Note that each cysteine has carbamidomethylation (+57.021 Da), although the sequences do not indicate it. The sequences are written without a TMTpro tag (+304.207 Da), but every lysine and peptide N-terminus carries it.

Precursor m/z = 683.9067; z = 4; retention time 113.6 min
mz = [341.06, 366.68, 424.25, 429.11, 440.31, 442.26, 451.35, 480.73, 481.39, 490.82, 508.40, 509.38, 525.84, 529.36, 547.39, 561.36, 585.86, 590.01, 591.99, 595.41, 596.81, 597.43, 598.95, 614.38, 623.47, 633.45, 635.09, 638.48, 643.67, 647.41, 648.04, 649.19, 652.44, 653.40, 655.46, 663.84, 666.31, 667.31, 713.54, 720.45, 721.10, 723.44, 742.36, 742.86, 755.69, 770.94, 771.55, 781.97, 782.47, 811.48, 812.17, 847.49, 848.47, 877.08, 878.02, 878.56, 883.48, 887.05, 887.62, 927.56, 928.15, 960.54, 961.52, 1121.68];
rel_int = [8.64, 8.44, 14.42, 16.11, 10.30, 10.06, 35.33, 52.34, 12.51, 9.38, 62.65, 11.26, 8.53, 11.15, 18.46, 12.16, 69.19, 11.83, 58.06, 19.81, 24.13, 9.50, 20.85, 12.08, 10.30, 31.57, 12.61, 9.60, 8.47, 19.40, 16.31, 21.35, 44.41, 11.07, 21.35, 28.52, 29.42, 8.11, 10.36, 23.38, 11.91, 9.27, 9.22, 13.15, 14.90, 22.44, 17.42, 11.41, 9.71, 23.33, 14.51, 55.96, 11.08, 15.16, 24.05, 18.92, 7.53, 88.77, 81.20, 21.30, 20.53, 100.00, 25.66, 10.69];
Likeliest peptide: NVDVDIPLGVLTVITGVAGSGK
Match probability: 99%
Mods: only the fixed ones
Calculated monoisotopic mass: 2731.5981 Da
Bonds covered: 14 of 21
Organism: Streptomyces formicae
Observed mass: 2731.598 Da
Fragment annotation:
mz,ion
451.35,y1 +K
508.40,y2 +G
595.41,y3 +S
652.44,y4 +G
723.44,y5 +A
440.31,y7++ +GV
490.82,y8++ +T
547.39,y9++ +I
647.41,y11++ +TV
781.97,y14++ +GVL
887.05,y16++ +PL
633.45,b3 +NVD
847.49,b5 +VD
960.54,b6 +I
585.86,b8++ +PL
720.45,b11++ +GVL
770.94,b12++ +T
877.08,b14++ +VI
927.56,b15++ +T
509.38,y2 13C
653.40,y4 13C
848.47,b5 13C
961.52,b6 13C

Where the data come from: The sample was sourced from Streptomyces formicae. The sample: material: whole-cell biomass; medium: SFM agar; time: 5 days growth. Protein digestion was performed with trypsin. Fragment spectra were generated by CID and measured on Orbitrap Eclipse. Low-resolution MS/MS; allow 0.5 m/z on fragment masses.